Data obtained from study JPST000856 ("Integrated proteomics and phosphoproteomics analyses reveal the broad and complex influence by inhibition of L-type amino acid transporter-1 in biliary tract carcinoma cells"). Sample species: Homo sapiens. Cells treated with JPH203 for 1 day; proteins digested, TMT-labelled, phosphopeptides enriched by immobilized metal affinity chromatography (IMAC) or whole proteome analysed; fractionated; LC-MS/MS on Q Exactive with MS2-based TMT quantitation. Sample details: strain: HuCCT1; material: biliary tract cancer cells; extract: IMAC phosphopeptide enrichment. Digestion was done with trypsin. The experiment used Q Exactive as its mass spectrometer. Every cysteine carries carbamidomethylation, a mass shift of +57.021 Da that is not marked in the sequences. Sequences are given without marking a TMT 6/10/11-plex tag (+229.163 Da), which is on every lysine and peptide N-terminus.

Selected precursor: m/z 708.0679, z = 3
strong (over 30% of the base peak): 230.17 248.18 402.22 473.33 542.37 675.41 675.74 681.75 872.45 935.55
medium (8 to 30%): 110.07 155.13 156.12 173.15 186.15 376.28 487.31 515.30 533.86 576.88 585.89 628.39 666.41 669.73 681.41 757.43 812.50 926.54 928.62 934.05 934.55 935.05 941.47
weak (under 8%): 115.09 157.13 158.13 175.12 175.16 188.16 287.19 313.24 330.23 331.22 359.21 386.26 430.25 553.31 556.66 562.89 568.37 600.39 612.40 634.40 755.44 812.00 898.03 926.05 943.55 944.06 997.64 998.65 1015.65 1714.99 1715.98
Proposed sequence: GDLLEDS(ph)PKRPK, probability 0.99
PTMs: phosphorylation on S7
Chemical formula: C82[13C]12H160N20[15N]3O29P
Calculated monoisotopic mass: 2121.1804 Da
Precursor mass error: +0.7 ppm
Explained intensity: 54%
Bonds covered: 9 of 11
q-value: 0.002
Protein's organism: Homo sapiens
Peptide ends: one end was not made by the enzyme
Peaks accounted for: 376.28 y1; 473.33 y2; 542.37 y5²⁺; 287.19 b1; 402.22 b2; 515.30 b3; 628.39 b4; 757.43 b5; 872.45 b6; 612.40 y3-NH3; 533.86 y5-NH3²⁺; 576.88 y6-H3PO4²⁺; 634.40 y7-H3PO4²⁺; 812.00 y10-H3PO4²⁺; 941.47 b7-H3PO4; 487.31 a3; 600.39 a4; 675.41 prec-H3PO4³⁺; 230.17 cleaved tag; 675.74 prec-H3PO4³⁺ M+1; 812.50 y10-H3PO4²⁺ M+1